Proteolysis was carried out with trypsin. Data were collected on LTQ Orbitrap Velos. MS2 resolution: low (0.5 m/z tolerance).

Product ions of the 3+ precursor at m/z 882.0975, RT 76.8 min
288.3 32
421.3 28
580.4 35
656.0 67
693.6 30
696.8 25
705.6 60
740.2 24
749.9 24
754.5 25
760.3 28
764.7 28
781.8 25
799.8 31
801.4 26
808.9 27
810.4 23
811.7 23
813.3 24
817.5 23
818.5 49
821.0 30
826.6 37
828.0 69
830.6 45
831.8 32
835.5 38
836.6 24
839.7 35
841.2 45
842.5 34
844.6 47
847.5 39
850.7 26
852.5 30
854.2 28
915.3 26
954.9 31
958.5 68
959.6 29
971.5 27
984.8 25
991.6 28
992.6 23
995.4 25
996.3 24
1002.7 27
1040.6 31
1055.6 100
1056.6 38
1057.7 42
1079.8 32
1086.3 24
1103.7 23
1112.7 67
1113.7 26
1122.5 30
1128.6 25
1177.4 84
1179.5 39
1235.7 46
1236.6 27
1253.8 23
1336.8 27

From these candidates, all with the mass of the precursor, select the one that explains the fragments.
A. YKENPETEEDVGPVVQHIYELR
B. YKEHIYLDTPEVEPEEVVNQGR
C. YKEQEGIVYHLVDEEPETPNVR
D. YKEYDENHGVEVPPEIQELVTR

Candidate A.

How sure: 99%
Fragment annotation: 288.3 [y2], 421.3 [b3], 580.4 [y4], 656.0 [y11++], 693.6 [y5], 705.6 [y12++], 830.6 [y6], 958.5 [y7], 959.6 [y7 M+1], 991.6 [b8], 1055.6 [y18++], 1057.7 [y8], 1112.7 [y19++], 1177.4 [y20++], 1179.5 [b20++], 1235.7 [b21++ or b10], 1253.8 [y10]